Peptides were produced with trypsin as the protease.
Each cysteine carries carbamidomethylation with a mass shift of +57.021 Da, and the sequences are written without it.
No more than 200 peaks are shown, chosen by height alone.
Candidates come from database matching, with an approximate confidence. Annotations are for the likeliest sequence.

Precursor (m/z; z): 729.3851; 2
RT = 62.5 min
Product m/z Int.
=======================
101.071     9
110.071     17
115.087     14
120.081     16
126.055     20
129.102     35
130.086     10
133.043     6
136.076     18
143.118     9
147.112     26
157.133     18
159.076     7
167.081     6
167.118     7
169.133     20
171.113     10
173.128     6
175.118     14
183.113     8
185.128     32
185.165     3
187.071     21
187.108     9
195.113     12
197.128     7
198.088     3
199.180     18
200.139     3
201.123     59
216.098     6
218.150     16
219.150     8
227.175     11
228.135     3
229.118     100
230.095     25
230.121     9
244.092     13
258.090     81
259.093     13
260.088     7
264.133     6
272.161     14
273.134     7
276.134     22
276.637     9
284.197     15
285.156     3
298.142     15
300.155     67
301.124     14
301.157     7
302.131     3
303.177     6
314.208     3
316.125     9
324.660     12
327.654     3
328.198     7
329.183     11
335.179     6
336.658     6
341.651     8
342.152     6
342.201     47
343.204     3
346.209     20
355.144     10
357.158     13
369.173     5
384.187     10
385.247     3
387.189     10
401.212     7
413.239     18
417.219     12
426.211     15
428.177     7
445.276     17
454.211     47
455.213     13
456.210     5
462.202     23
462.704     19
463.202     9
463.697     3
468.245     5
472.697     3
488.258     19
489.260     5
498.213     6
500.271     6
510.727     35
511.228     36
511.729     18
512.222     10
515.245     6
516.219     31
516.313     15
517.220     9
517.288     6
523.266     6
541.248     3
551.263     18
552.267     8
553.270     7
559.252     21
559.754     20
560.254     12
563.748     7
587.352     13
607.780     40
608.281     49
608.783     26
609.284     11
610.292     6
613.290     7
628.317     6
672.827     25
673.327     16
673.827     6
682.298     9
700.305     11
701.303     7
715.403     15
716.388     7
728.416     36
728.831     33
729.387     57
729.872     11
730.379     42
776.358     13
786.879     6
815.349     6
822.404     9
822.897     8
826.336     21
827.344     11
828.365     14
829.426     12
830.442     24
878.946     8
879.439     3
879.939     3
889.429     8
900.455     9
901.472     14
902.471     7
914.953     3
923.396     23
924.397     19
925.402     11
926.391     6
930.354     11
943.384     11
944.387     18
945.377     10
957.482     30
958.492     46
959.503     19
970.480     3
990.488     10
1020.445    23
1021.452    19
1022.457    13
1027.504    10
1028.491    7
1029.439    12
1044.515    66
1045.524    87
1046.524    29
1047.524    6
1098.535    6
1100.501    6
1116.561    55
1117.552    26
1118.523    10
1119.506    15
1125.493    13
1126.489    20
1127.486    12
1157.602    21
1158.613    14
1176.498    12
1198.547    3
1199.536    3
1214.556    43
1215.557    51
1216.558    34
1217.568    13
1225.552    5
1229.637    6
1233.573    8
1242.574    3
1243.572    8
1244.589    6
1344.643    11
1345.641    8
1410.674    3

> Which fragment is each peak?
147.112 [y1 +K] | 218.150 [y2 +A] | 346.209 [y3 +Q] | 445.276 [y4 +V] | 516.313 [y5 +A] | 587.352 [y6 +A] | 715.403 [y7 +Q] | 830.442 [y8 +D] | 901.472 [y9 +A] | 958.492 [y10 +G] | 1045.524 [y11 +S] | 523.266 [y11²⁺] | 1116.561 [y12 +A] | 1229.637 [y13 +I] | 229.118 [b2 +DL] | 342.201 [b3 +I] | 413.239 [b4 +A] | 500.271 [b5 +S] | 129.102 [y1-H2O] | 130.086 [y1-NH3] | 200.139 [y2-H2O] | 328.198 [y3-H2O] | 329.183 [y3-NH3] | 1028.491 [y11-NH3] | 201.123 [a2] | 314.208 [a3] | 385.247 [a4] | 729.387 [p²⁺] | 198.088 [internal ASG-H2O] | 216.098 [internal ASG] | 244.092 [internal GAD] | 272.161 [internal IAS] | 101.071 [Imm-Q] | 230.121 [b2 13C] | 343.204 [b3 13C] | 902.471 [y9 13C] | 959.503 [y10 13C] | 1046.524 [y11 13C] | 1047.524 [y11 13C2]

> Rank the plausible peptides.
#1 DLIASGADQAAVQAK 99%

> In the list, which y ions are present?
y1, y2, y3, y4, y5, y6, y7, y8, y9, y10, y11, y12 and y13.

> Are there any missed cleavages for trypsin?
No site was missed.

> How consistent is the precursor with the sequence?
Against the calculated m/z of 729.3834, the error is +2.4 ppm.

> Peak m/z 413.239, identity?
Ion: b4. m/z: 413.239. Corresponds to the first 4 residues (DLIA), charge 1+.